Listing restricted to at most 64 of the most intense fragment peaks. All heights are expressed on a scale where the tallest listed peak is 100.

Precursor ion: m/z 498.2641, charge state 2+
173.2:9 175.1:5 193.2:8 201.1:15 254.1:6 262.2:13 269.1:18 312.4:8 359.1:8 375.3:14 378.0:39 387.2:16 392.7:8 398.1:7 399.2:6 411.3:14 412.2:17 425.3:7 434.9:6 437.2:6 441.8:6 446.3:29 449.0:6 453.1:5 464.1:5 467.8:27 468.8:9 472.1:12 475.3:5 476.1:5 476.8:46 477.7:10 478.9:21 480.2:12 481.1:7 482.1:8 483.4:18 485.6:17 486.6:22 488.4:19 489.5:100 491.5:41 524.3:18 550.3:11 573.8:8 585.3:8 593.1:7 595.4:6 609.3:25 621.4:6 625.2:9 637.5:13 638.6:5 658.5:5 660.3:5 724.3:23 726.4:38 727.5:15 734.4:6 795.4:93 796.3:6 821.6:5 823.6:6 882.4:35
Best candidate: ISADYALSR
Chance of being right: 99%
PTMs: none; Formula: C43H70N12O15; Calculated monoisotopic mass: 994.5084 Da; Error: +5.3 ppm; Intensity explained: 41%; Protein match: Outer membrane protein beta-barrel domain-containing protein (BAE30_05010, A0A1E7YY14); Residues: 226-234; Taxon: Acidithiobacillus caldus; Residues the ladder does not order: none
Peaks accounted for: {"175.1": "y1", "262.2": "y2", "375.3": "y3", "446.3": "y4", "609.3": "y5", "724.3": "y6", "795.4": "y7", "882.4": "y8", "441.8": "y8^2", "201.1": "b2", "387.2": "b4", "550.3": "b5", "621.4": "b6", "734.4": "b7", "254.1": "b3-H2O", "173.2": "a2", "489.5": "prec-H2O^2", "796.3": "y7 13C"}

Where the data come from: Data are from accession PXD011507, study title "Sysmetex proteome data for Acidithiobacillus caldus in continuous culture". The sample under study is from Acidithiobacillus caldus. Recorded for this sample: strain: DSM 8584; genome: GCF_000175575.2; setting: axenic continuous culture, 38 °C; medium: Mackintosh basal salt medium with 5 mM potassium tetrathionate, pH 2.0. Digestion of the proteins employed trypsin. The instrument in this experiment was LTQ Orbitrap Elite; ions were fragmented by CID. Expect fragment mass errors of up to 0.5 m/z.